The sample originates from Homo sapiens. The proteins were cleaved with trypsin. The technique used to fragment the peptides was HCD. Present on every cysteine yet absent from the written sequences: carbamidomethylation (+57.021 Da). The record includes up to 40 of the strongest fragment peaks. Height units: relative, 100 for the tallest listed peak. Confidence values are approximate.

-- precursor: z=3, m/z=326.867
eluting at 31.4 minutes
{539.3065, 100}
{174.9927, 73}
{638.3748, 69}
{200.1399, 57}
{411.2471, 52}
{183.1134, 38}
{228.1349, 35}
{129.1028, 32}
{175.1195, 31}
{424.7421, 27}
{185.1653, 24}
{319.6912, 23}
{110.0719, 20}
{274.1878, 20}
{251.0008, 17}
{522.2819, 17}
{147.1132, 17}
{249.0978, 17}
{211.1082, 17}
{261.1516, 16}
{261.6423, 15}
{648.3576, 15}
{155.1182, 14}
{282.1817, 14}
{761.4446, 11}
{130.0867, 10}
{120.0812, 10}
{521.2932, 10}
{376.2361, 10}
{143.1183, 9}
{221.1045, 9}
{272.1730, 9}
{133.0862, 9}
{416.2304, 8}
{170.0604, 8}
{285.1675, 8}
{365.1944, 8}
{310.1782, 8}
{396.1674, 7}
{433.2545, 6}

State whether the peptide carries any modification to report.
No, nothing to report.

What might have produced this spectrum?
LNLVQHVR - 99%

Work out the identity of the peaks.
m/z 110.0719: H immonium
m/z 175.1195: y1+
m/z 200.1399: a2+
m/z 211.1082: b2-NH3+
m/z 228.1349: b2+
m/z 261.6423: y4-NH3++
m/z 274.1878: y2+
m/z 319.6912: y5++
m/z 365.1944: internal-VQH
m/z 376.2361: y6++
m/z 411.2471: y3+
m/z 424.7421: y7-NH3++
m/z 433.2545: y7++
m/z 521.2932: y4-H2O+
m/z 522.2819: y4-NH3+
m/z 539.3065: y4+
m/z 638.3748: y5+

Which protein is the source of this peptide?
Zinc finger homeobox protein 4 (ZFHX4, Q86UP3), residues 1034 to 1041.

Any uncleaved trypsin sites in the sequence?
Missed cleavages: none.

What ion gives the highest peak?
It is y4+ at m/z 539.3065: the last 4 residues (QHVR), charge 1+.